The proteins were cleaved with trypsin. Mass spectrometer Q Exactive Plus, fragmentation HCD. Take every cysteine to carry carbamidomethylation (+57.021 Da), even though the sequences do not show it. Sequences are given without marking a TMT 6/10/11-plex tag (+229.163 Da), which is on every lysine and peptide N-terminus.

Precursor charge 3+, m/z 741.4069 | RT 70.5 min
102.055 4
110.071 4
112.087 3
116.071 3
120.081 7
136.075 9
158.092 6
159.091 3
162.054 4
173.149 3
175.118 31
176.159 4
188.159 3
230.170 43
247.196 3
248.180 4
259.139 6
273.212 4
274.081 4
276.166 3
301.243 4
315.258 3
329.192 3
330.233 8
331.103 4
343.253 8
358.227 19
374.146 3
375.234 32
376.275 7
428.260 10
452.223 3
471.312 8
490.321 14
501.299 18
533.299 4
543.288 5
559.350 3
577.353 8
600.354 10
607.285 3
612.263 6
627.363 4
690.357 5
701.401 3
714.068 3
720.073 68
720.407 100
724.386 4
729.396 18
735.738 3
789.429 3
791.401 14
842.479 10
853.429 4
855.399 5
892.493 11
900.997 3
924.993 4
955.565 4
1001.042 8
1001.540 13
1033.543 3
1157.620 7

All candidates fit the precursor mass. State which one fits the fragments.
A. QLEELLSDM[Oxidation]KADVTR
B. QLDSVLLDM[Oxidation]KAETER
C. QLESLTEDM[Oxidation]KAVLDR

Answer A: QLEELLSDM[Oxidation]KADVTR. In terms of matched b and y ions, the counts are 11 for A, 3 for B and 4 for C.

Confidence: confident
Marked peaks: immonium E at 102.055 | immonium R-NH3 at 112.087 | y1-NH3 at 158.092 | y1 at 175.118 | cleaved tag at 230.170 | y2-NH3 at 259.139 | y2 at 276.166 | a1 at 330.233 | b1 at 358.227 | y3 at 375.234 | b2 at 471.312 | y7-CH4SO^2 at 501.299 | y7^2 at 533.299 | y5-H2O at 543.288 | b3 at 600.354 | a4 at 701.401 | p-CH4SO^3 at 720.073 | p-CH4SO^3 isotope at 720.407 | b4 at 729.396 | b5 at 842.479 | b6 at 955.565 | b8 at 1157.620